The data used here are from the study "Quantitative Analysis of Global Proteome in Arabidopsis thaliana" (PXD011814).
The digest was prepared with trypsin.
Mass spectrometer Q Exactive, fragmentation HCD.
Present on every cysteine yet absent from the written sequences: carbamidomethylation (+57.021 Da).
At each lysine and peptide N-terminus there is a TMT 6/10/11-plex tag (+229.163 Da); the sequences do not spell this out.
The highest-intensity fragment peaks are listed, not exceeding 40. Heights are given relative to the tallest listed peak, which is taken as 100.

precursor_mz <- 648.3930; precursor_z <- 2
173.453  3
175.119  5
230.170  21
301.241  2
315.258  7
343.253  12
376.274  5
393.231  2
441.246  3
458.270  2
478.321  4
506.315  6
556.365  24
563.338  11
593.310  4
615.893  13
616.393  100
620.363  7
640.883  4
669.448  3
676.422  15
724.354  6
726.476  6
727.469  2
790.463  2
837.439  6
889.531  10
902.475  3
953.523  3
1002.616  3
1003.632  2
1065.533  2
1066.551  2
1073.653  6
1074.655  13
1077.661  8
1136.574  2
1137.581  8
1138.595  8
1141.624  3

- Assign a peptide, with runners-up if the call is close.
  LYGLPM(ox)K
ID confidence: almost certain

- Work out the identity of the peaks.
  376.274 = y1, 620.363 = y3, 790.463 = y5, 953.523 = y6, 343.253 = b1, 506.315 = b2, 563.338 = b3, 676.422 = b4, 556.365 = y3-CH4SO, 669.448 = y4-CH4SO, 889.531 = y6-CH4SO, 315.258 = a1, 478.321 = a2, 616.393 = p-CH4SO^2, 230.170 = tag ion
Another precursor seems to contribute: YAEMIPSVR [z=2] - 175.119 = y1, 458.270 = y4, 593.310 = b3, 724.354 = b4, 837.439 = b5, 902.475 = y8